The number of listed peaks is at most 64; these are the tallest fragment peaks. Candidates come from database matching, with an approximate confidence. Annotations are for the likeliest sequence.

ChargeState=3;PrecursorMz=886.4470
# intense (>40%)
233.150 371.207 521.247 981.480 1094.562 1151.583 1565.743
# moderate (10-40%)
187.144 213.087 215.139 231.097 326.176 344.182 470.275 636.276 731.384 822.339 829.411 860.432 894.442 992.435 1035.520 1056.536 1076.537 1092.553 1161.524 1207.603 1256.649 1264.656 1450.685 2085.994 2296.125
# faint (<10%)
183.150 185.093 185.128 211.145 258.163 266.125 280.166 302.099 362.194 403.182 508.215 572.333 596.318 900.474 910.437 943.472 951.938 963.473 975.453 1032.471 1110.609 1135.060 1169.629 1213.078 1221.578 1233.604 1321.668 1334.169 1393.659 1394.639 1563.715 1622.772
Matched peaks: 233.15 -> y2 +TL; 362.19 -> y3 +E; 572.33 -> y5 +PI; 1092.55 -> y10; 1207.60 -> y11 +D; 1393.66 -> y13 +GE; 185.13 -> b2 +AI; 371.21 -> b3 +W; 470.28 -> b4 +V; 894.44 -> b8; 981.48 -> b9 +S; 1094.56 -> b10 +I; 1151.58 -> b11 +G; 1264.66 -> b12 +L; 1321.67 -> b13 +G; 1565.74 -> b15 +ED; 1622.77 -> b16 +G; 860.43 -> b17++ +P; 2085.99 -> b20 +THQ; 2296.13 -> b22 +PI; 1213.08 -> b23++ +E; 215.14 -> y2-H2O; 344.18 -> y3-H2O; 1135.06 -> y22-H2O++; 963.47 -> b9-H2O; 1076.54 -> b10-H2O; 183.15 -> internal PI-CO; 211.15 -> internal PI; 213.09 -> internal ET-H2O; 231.10 -> internal ET; 266.13 -> internal HQ; 302.10 -> internal GED
Rank 1: AIWVATHDSIGLGEDGPTHQPIETL
Confidence: high
Mods: none
Calculated monoisotopic mass: 2656.3133 Da
Mass error: +2.2 ppm
Bond coverage: 16 of 24
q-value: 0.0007
Protein match: Transketolase (BJF96_g2608, A0A2J8FS45)
Position in protein: 462-486
Taxon: Verticillium dahliae
Peptide ends: one end was not made by the enzyme
Order not fixed by the main ion series: A1-I2, A5-D8, T18-Q20, P21-I22, T24-L25

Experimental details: Sample from Verticillium dahliae JR2. Digested with trypsin. Spectra were acquired on Q Exactive HF. The peak lists were processed by MaxQuant, which moves fragments of known charge to their 1+ m/z.